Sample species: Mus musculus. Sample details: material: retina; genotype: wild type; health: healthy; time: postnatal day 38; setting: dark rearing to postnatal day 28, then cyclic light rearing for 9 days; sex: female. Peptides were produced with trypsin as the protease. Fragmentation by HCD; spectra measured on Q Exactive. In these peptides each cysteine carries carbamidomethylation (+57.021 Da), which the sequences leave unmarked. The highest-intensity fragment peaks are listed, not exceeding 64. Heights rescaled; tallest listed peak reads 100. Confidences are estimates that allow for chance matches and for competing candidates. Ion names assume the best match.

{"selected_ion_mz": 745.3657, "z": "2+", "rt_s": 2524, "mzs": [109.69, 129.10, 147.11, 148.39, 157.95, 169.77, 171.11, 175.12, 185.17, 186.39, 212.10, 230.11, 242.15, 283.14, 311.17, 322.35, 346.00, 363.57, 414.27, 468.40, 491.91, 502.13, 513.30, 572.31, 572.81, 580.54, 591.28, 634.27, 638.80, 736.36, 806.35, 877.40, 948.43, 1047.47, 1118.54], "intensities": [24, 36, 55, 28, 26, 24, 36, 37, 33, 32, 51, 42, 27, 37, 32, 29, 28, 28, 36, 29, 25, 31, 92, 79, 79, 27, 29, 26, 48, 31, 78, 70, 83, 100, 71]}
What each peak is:
175.12	y1
591.28	y5
806.35	y8
877.40	y9
948.43	y10
1118.54	y12
230.11	b3
212.10	b3-18
283.14	b4-18
736.36	prec-18^2
242.15	int AGL
Proposed sequence: AASAAGLAAGSAEETGR
Confidence: 0.90
Mods: none
Theoretical neutral mass: 1488.7168 Da
Precursor error: -0.0 ppm
Cleavages seen: 7 of 16
From protein: LanC-like protein 2 (Lancl2, Q9JJK2)
Protein positions: 33-49
Observed mass: 1488.717 Da
Specificity: one end was not made by the enzyme